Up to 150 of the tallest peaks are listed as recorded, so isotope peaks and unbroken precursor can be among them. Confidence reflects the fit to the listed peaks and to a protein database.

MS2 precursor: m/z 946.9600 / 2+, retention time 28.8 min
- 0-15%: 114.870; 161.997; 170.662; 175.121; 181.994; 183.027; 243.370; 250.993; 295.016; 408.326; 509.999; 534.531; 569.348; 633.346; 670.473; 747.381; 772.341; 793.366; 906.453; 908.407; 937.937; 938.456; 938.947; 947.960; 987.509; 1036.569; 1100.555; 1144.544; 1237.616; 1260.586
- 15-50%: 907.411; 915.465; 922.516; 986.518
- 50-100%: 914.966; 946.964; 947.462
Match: AQAEQQHNPAANPTM(ox)IR
Conf.: 90%
Mods: oxidation on M15
Elemental formula: C77H125N27O27S
Calculated monoisotopic mass: 1891.8959 Da
Precursor error: +5.0 ppm
From protein: CCR4-NOT transcription complex subunit 1 (CNOT1, A5YKK6)
Protein positions: 1913-1929
Taxon: Homo sapiens
Order taken from the database: A1-Q6, P9-A11, P13-I16
Matched peaks:
y1	175.12
y5-CH4SO	569.35
y5	633.35
y6	747.38
b7	793.37
b8	907.41
b8 isotope	908.41
prec-CH4SO^2	914.97
prec-CH4SO^2 isotope	915.47
y9-CH4SO	922.52
prec-NH3^2	938.46
prec^2	946.96
prec^2 isotope	947.46
prec^2 2nd isotope	947.96
y9	986.52
y10-CH4SO	1036.57
y10	1100.56
y11	1237.62
b12	1260.59

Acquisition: Biological source: Homo sapiens. Proteolysis: trypsin. Method used for fragmentation: HCD.